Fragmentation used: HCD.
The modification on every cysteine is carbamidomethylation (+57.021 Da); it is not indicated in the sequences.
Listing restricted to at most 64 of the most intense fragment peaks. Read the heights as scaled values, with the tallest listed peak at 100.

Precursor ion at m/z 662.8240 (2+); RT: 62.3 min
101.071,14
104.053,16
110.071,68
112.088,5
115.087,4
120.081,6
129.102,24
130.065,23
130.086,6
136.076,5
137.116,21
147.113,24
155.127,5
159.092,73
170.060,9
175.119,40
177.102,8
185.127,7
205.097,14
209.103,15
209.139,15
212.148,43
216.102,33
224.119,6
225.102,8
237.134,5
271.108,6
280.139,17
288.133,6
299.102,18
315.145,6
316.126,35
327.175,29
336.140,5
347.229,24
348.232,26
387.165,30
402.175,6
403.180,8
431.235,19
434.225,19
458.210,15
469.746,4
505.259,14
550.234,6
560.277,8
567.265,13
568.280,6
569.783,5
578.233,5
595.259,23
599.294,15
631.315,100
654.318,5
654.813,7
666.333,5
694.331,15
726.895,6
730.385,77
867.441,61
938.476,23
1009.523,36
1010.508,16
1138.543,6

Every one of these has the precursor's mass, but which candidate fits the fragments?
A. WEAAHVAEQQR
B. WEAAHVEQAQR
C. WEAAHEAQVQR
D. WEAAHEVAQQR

Which one? A, WEAAHVAEQQR.

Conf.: 0.99
Assignments:
* 175.119 = y1
* 431.235 = y3
* 560.277 = y4
* 631.315 = y5
* 730.385 = y6
* 867.441 = y7
* 434.225 = y7++
* 938.476 = y8
* 469.746 = y8++
* 1009.523 = y9
* 505.259 = y9++
* 1138.543 = y10
* 569.783 = y10++
* 316.126 = b2
* 387.165 = b3
* 458.210 = b4
* 595.259 = b5
* 694.331 = b6
* 288.133 = a2
* 567.265 = a5
* 666.333 = a6
* 654.318 = precursor-NH3++
* 209.103 = int(AH)
* 209.139 = int(HV-CO)
* 237.134 = int(HV)
* 280.139 = int(AAH)
* 101.071 = Q immonium
* 110.071 = H immonium
* 112.088 = R-NH3 immonium
* 159.092 = W immonium
* 654.813 = precursor-NH3++ 13C